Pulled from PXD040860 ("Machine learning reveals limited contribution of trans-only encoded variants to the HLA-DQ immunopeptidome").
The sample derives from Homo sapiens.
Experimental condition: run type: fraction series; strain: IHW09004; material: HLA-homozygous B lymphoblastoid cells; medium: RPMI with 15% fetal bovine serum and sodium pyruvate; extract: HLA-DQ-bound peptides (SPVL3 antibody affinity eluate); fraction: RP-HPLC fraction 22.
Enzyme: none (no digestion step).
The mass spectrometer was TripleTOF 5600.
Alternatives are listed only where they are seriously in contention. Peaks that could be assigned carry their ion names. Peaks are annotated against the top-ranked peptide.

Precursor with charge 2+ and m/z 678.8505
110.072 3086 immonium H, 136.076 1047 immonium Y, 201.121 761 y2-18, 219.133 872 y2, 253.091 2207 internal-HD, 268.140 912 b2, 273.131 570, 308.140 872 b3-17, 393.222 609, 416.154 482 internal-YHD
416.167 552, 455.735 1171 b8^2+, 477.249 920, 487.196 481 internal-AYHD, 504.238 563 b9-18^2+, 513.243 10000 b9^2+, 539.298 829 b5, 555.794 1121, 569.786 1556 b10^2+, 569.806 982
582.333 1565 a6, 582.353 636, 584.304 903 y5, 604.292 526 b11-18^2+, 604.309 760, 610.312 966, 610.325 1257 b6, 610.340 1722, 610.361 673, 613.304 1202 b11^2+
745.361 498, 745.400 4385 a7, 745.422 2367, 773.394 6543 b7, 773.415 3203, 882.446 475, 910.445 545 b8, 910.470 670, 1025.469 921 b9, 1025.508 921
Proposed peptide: (pyro)-QRGLTAYHDISL
Probability: 99%
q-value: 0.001
Protein's organism: Homo sapiens
Order not shown by the fragments: Q1-R2, G3-T5